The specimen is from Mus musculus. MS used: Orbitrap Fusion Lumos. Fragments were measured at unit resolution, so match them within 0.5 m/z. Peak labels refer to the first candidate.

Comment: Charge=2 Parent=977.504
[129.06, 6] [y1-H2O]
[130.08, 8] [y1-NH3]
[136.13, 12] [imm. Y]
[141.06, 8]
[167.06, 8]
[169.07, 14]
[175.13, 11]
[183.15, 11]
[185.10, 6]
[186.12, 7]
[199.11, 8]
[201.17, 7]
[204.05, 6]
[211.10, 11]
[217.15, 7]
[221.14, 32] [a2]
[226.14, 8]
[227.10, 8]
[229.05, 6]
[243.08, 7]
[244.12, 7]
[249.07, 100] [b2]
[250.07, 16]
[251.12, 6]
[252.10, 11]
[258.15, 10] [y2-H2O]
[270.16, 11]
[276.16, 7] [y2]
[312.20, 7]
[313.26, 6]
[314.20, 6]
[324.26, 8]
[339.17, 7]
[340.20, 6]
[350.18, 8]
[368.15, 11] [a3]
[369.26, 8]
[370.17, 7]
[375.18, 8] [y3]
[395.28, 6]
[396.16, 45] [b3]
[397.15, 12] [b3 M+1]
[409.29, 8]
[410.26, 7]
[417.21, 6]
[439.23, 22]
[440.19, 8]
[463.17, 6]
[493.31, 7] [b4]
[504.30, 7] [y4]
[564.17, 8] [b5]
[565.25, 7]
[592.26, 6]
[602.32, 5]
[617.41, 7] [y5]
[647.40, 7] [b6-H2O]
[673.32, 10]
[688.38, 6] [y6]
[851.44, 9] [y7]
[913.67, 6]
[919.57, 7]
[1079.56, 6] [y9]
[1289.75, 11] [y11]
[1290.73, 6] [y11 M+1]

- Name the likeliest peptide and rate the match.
  (-nh3)-QHFPATPLLDYALEVEK
ID confidence: 0.99
Alternatives: n/a